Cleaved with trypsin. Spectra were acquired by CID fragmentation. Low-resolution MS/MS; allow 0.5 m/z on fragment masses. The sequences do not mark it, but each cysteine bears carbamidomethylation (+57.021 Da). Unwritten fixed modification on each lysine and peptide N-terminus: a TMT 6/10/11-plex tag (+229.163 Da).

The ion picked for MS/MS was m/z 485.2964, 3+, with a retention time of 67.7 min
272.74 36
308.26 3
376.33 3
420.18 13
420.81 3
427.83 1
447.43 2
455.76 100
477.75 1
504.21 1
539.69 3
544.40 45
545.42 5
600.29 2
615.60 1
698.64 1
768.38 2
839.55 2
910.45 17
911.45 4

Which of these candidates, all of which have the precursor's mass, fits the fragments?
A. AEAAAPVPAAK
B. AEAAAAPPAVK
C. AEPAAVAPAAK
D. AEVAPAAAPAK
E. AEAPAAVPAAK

D, which is AEVAPAAAPAK. Matches (b and y ions) = 6 for A, 2 for B, 6 for C, 11 for D and 6 for E.

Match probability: 0.99
Fragment assignments: 272.74 (y3++), 308.26 (y4++), 376.33 (y1), 420.18 (b7++), 455.76 (b8++), 539.69 (b10++), 544.40 (y3), 545.42 (y3 M+1), 600.29 (b4), 839.55 (b7), 910.45 (b8), 911.45 (b8 M+1)